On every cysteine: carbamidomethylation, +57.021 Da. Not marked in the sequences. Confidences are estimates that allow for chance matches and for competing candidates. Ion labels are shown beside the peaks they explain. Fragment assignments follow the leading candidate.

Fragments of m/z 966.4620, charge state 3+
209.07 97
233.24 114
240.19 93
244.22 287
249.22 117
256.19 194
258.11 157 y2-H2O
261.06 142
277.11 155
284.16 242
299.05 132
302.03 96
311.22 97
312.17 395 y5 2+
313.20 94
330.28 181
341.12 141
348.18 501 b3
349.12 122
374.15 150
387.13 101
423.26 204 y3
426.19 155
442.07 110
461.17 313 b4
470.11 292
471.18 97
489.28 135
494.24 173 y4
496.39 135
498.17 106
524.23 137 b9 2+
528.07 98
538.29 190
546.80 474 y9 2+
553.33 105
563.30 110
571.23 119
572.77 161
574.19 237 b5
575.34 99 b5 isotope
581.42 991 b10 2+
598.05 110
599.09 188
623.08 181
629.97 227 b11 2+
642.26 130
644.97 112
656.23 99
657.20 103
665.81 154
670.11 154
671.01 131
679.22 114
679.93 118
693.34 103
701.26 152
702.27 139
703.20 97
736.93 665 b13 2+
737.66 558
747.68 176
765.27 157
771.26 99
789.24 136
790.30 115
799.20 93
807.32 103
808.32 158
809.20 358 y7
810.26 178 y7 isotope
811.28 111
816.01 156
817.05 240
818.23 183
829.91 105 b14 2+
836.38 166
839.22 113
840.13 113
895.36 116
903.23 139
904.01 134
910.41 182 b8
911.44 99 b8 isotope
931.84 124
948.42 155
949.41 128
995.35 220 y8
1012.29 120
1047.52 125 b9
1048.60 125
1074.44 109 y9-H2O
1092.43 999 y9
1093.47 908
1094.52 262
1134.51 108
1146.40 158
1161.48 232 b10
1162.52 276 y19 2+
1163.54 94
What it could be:
#1 SPYLLQHAHNPVDWFPWGEEAFEK, probability 0.99
Chemical formula: C138H185N33O37
Calculated monoisotopic mass: 2896.3609 Da
Error: +1.1 ppm
Bond coverage: 15 of 23
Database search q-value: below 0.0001
Protein match: Uncharacterized protein YyaL (yyaL, P37512)
Position in protein: 15-38
Order not shown by the fragments: S1-Y3, Q6-A8, V12-D13, G18-E19, F22-K24

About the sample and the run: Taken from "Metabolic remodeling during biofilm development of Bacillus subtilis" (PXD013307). The biological material was derived from Bacillus subtilis subsp. subtilis NCIB 3610 = ATCC 6051 = DSM 10. Conditions of this sample: strain: NCIB 3610; material: pellicle biofilm cells; time: 32 h. Proteolytic enzyme: trypsin. Ion dissociation was performed by HCD. Fragments were measured at unit resolution, so match them within 0.5 m/z.